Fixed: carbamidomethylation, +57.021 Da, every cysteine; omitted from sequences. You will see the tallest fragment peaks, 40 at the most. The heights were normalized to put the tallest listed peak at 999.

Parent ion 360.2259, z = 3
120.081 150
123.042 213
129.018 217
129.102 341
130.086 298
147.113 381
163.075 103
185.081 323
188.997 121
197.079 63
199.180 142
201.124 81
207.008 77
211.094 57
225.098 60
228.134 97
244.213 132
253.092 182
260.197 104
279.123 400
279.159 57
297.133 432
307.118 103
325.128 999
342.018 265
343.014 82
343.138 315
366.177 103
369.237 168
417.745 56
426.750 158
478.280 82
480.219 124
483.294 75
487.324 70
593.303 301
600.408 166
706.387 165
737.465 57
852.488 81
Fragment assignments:
y1-H2O+ 129.102
y1-NH3+ 130.086
y1+ 147.113
a2+ 199.180
y2+ 260.197
internal LDH 366.177
y6++ 369.237
y7-H2O++ 417.745
y7++ 426.750
internal HLNL 478.280
internal DHLN 480.219
y8++ 483.294
y4+ 487.324
y5+ 600.408
b6+ 706.387
y6+ 737.465
y7+ 852.488
Best match: LLDHLNLLK - 99%
Chemical formula: C50H87N13O13
Theoretical neutral mass: 1077.6546 Da
Precursor error: +1.1 ppm
Share of listed intensity explained: 35%
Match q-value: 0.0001
Protein: Uncharacterized protein (EHI_193460, C4M4V0)
Residues: 432-440
Protein's organism: Entamoeba histolytica

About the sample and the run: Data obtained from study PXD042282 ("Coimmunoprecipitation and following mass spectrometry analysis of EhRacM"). Sample: Entamoeba histolytica HM-1:IMSS. Conditions of this sample: strain: HM-1:IMSS; material: trophozoites; genotype: HA-EhRacM overexpression; treatment: DSP crosslinking; medium: BIS medium; extract: anti-HA co-immunoprecipitation eluate. Digestion of the proteins employed trypsin. Data acquired on Orbitrap Fusion Lumos.